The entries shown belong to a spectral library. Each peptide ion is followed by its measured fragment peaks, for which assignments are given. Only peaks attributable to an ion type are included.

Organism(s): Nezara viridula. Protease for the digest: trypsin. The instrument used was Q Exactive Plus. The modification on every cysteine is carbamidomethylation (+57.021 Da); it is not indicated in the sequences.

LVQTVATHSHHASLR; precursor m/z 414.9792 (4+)
173.129 249 internal-TV-CO
175.119 124 y1
185.165 999 a2
201.124 78 internal-TV
202.119 41 internal-QT-CO
212.103 84 internal-QT-H2O
213.160 161 b2
225.099 94 internal-HS
228.135 106 internal-VQ
230.114 59 internal-QT
239.114 74 internal-TH
292.170 309 y5^2
311.171 42 internal-VQT-H2O
315.500 55 y8^3
329.182 35 internal-VQT
349.182 42 y9^3
360.699 77 y6^2
372.861 93 y10^3
375.236 152 y3
404.215 144 y7^2
405.884 62 y11^3
439.566 34 y12^3
446.273 419 y4
463.739 110 y8-H2O^2
472.745 287 y8^2
514.265 65 y9-H2O^2
523.269 321 y9^2
549.782 168 y10-H2O^2
558.787 606 y10^2
583.332 351 y5
599.314 68 y11-H2O^2
608.321 321 y11^2
649.842 76 y12-H2O^2
658.846 363 y12^2
720.391 199 y6
807.423 261 y7
944.490 47 y8
ID confidence: 0.99

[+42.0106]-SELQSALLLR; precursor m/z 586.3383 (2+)
84.045 54 imm. E-H2O
86.097 999 imm. L/I
101.071 65 imm. Q
102.055 204 a1
130.050 211 b1
175.119 198 y1
215.139 99 internal-EL-CO
225.123 57 internal-EL-H2O
241.081 616 b2-H2O
242.149 114 internal-LQ
243.133 30 internal-EL
259.092 184 b2
288.203 140 y2
344.180 118 a3
372.176 184 b3
391.748 82 y7-H2O^2
401.287 125 y3
514.371 144 y4
569.253 29 b5-H2O
640.289 52 b6-H2O
672.439 696 y6
782.484 73 y7-H2O
800.497 571 y7
913.579 97 y8
ID confidence: 0.99

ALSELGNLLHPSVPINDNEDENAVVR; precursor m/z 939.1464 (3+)
211.144 171 internal-PI
217.081 337 internal-SE
235.118 108 internal-HP
254.150 154 b3-H2O
272.160 255 b3
274.186 176 y2
285.155 107 internal-LGN
312.155 117 internal-LSE-H2O
325.185 142 internal-PIN
330.165 285 internal-LSE
373.255 160 y3
383.192 429 b4-H2O
401.202 431 b4
440.215 214 internal-PIND
444.292 126 y4
486.292 189 a5
514.286 113 b5
558.337 257 y5
683.298 104 internal-PINDNE
687.378 498 y6
734.339 178 y13-NH3^2
742.851 999 y13^2
802.407 545 y7
884.426 248 y16^2
931.454 281 y8
943.946 175 y17-H2O^2
952.960 246 y17^2
1009.504 124 y18^2
1045.489 517 y9
1048.575 445 b10
1123.058 118 y20^2
1123.568 242 y20^2+i
1143.065 128 y21-NH3^2
1151.575 814 y21^2
1160.516 416 y10
1208.122 382 y22^2
1257.546 137 y11-NH3
1272.648 109 y23^2
1274.560 969 y11
1303.733 126 a13
1313.718 203 b13-H2O
1316.161 549 y24^2
1331.729 600 b13
1387.639 181 y12
1484.695 992 y13
1750.832 145 y16-NH3
1767.849 879 y16
ID confidence: 0.99

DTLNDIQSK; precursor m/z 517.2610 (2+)
74.061 47 imm. T
84.045 92 imm. Q-NH3
84.081 289 imm. K-NH3
86.097 999 imm. L/I
88.039 97 a1
101.071 86 imm. Q
129.102 405 y1-H2O
130.086 93 y1-NH3
147.113 223 y1
187.144 82 internal-TL-CO
189.087 440 a2
197.128 65 internal-TL-H2O
199.071 136 b2-H2O
202.081 113 internal-ND-CO
215.139 60 internal-TL
216.097 61 internal-QS
217.081 325 b2
228.133 46 internal-LN
230.077 64 internal-ND
234.144 196 y2
312.154 160 b3-H2O
343.160 129 internal-LND
344.195 82 y3-H2O
345.179 58 y3-NH3
362.202 151 y3
475.284 131 y4
590.313 203 y5
687.330 137 y6-NH3
704.355 571 y6
817.442 275 y7
ID confidence: 0.99

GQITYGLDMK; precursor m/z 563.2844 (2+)
84.045 49 imm. Q-NH3
84.081 46 imm. K-NH3
86.097 280 imm. L/I
101.071 23 imm. Q
129.102 96 y1-H2O
130.086 46 y1-NH3
136.075 296 imm. Y
147.112 104 y1
158.092 48 a2
169.060 358 b2-NH3
186.087 999 b2
187.144 40 internal-IT-CO
197.128 63 internal-IT-H2O
201.123 34 internal-LD-CO
215.139 73 internal-IT
229.118 52 internal-LD
237.123 49 internal-TY-CO
265.117 38 internal-TY
278.152 216 y2
286.139 71 internal-GLD
299.171 79 b3
322.140 22 internal-TYG
334.177 25 internal-YGL
393.179 118 y3
400.221 33 b4
449.202 82 internal-YGLD
506.263 42 y4
726.346 259 y6
809.379 20 y7-H2O
827.395 519 y7
922.461 29 y8-H2O
940.477 323 y8
ID confidence: 0.99